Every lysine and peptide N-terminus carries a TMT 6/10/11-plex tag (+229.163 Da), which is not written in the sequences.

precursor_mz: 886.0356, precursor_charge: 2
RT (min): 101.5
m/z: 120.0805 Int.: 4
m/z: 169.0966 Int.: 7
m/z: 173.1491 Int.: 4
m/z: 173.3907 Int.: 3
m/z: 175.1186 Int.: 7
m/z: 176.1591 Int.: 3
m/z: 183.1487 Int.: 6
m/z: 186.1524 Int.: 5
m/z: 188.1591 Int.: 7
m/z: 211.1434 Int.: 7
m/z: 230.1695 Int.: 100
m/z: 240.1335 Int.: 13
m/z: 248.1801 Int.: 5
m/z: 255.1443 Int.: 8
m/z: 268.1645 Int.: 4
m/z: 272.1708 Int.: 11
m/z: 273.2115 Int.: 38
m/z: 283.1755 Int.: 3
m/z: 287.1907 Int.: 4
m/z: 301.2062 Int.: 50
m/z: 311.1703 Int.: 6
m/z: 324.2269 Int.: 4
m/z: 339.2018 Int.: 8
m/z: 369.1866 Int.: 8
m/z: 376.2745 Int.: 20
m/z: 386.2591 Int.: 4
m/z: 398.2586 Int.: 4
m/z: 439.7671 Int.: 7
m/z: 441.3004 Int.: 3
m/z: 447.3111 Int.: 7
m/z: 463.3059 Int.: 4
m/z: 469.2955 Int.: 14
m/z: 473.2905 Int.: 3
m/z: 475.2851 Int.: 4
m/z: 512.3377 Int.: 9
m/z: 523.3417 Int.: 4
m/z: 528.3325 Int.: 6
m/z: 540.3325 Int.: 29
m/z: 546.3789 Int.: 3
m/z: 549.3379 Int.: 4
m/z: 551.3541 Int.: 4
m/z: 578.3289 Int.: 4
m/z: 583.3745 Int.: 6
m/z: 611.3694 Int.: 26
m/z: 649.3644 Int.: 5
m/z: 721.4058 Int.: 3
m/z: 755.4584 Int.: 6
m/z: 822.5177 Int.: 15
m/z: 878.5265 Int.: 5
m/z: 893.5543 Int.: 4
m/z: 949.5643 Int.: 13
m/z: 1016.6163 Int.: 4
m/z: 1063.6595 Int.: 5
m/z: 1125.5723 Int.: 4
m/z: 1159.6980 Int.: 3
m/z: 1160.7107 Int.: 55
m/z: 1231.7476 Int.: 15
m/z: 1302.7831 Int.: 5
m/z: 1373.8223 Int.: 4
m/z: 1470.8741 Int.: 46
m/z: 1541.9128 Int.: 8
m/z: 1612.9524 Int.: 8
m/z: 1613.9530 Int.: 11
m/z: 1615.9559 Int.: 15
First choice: APAAAPLGAPLILNPR
Certainty: very likely
Modified residues: only the fixed ones
Theoretical neutral mass: 1770.0719 Da
Share of listed intensity explained: 76%
Cleavages seen: 11 of 15
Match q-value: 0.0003
Measured neutral mass: 1770.057 Da
Order taken from the database: L7-G8, P10-L11, I12-N14
Peak assignments: 169.0966 -> int. PA, 175.1186 -> y1, 183.1487 -> int. PL-28, 211.1434 -> int. PL, 230.1695 -> cleaved tag, 240.1335 -> int. PAA, 255.1443 -> y2-17, 268.1645 -> int. PLG, 272.1708 -> y2, 273.2115 -> a1, 301.2062 -> b1, 311.1703 -> int. PAAA, 324.2269 -> int. PLI, 339.2018 -> int. APLG, 369.1866 -> y3-17, 398.2586 -> b2, 441.3004 -> a3, 469.2955 -> b3, 512.3377 -> a4, 540.3325 -> b4, 549.3379 -> int. PLGAPL, 551.3541 -> int. PLILN, 583.3745 -> a5, 611.3694 -> b5, 822.5177 -> y7, 878.5265 -> b8, 893.5543 -> y8, 949.5643 -> b9, 1063.6595 -> y10, 1159.6980 -> b11, 1160.7107 -> y11, 1231.7476 -> y12, 1302.7831 -> y13, 1373.8223 -> y14, 1470.8741 -> y15

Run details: Taxonomy: Drosophila melanogaster. Conditions of this sample: run type: fraction series; strain: w1118; material: thorax (skeletal muscle), male; mixed conditions: age 1 week and 8 weeks; fraction: 4. The proteins were cleaved with trypsin. Spectra from Orbitrap Fusion, fragmentation method HCD.